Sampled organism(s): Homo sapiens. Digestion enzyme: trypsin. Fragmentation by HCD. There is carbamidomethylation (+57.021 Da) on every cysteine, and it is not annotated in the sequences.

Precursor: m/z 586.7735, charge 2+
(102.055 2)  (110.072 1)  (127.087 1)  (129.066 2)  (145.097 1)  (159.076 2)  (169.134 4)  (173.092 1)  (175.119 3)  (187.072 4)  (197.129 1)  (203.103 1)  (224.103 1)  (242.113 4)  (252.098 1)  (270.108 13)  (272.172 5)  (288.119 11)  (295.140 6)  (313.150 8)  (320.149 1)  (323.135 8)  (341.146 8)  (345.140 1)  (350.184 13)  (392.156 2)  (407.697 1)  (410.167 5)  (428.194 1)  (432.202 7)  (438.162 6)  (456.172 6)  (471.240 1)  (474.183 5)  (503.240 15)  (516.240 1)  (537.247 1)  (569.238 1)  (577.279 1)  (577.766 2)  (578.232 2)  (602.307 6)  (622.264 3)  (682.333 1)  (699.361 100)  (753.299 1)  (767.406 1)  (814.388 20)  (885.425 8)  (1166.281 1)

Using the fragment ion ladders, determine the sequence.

At charge 2+, a precursor m/z of 586.7735 gives a neutral mass of 1171.532 Da.

y series from the C-terminal end, starting value H2O + H+ (19.018):
y1 175.119: +156.101 = R
y2 272.172: +97.053 = P
y3 432.202: +160.030 = C(+57.02)
y4 503.240: +71.038 = A
y5 602.307: +99.067 = V
y6 699.361: +97.054 = P
y7 814.388: +115.027 = D
y8 885.425: +71.037 = A
What remains between the final y ion and the whole peptide (MH+)? 287.11 = a mass that would fit T + W

Reading from the N-terminal end, the b series starts at a proton (1.007):
b(n) 187.072: +186.065 = a mass that would fit W, or A + D, or E + G
b(n) 288.119: +101.047 = T
b(n) 474.183: +186.064 = a mass that would fit W, or A + D, or E + G

That gives [186.065 Da]TADPVACPR; these steps do not settle the rest.

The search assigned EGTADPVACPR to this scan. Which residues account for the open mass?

- EG: calculated 186.064, observed 186.065
Its calculated mass is 1171.529 Da, and the precursor gives 1171.532.

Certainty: confident
Peak labels: 699.361 y6, 814.388 y7, 503.240 y4, 270.108 b3-H2O, 350.184 y6++, 288.119 b3, 341.146 b4-H2O, 885.425 y8, 432.202 y3, 602.307 y5, 456.172 b5-H2O, 272.172 y2, 474.183 b5, 169.134 int PV-CO, 187.072 b2, 175.119 y1, 577.766 precursor-H2O++, 102.055 a1, 159.076 a2, 407.697 y7++, 173.092 int TA, 197.129 int PV, 682.333 y6-NH3, 345.140 int GTAD, 428.194 int PVAC, 145.097 int TA-CO